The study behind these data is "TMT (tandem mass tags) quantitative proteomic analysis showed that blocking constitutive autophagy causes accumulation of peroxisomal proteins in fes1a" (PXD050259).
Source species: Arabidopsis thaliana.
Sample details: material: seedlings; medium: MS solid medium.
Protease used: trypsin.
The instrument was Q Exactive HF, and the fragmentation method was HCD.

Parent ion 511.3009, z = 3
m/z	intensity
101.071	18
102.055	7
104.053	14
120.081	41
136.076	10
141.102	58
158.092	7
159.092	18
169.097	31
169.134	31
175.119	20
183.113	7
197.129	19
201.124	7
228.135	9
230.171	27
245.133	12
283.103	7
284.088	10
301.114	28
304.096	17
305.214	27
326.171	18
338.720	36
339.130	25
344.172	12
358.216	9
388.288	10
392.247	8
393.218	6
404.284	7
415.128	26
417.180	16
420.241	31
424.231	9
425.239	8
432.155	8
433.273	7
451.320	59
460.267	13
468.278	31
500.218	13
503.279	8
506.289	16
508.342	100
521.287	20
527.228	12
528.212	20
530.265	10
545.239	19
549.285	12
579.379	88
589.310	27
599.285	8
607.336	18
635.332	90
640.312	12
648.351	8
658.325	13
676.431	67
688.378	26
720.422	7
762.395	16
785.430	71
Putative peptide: QGDMLLVVPAGK(+304.21)
Assignment confidence: 0.99
PTMs: a TMTpro tag on K12
Measured neutral mass: 1530.881 Da
Matched peaks: y2 508.342, y3 579.379, y4 676.431, y1 451.320, y4^2 338.720, b3 301.114, tag ion 305.214, b4-17 415.128, b5-17 528.212, b5 545.239, a1 101.071, internal-GDM 304.096, internal-GDML 417.180, imm. M 104.053, b6 658.325, b6-18 640.312, b5-18 527.228, b3-17 284.088, internal-MLL 358.216, b4 432.155, b3-18 283.103, a2 158.092